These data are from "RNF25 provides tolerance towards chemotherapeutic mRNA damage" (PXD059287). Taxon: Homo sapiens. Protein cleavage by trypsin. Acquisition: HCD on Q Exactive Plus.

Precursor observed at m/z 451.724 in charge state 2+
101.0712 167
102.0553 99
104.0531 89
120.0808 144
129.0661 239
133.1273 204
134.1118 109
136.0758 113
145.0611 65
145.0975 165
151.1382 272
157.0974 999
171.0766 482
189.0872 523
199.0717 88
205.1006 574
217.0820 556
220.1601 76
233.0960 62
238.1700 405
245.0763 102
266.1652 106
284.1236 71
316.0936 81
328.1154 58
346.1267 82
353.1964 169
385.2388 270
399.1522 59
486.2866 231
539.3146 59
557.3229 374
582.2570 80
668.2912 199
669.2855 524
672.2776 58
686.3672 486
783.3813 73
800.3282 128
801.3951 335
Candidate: TDEATFSK(+4)
Match probability: 99%
Mods: a SILAC label on K8
Elemental formula: C38H55[2H]4N9O16
Calculated monoisotopic mass: 901.4331 Da
Intensity explained: 51%
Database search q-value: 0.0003
From protein: Acylglycerol kinase, mitochondrial (AGK, Q53H12)
Position in protein: 139-146
Neutral mass: 901.433 Da
Identified fragments:
mz,ion
102.06,imm. E
120.08,imm. F
133.13,y1-H2O+
134.11,y1-NH3+
151.14,y1+
189.09,a2+
199.07,b2-H2O+
217.08,b2+
220.16,y2-H2O+
238.17,y2+
245.08,internal DE
328.12,b3-H2O+
346.13,b3+
385.24,y3+
399.15,b4-H2O+
486.29,y4+
539.31,y5-H2O+
557.32,y5+
686.37,y6+
783.38,y7-H2O+
801.40,y7+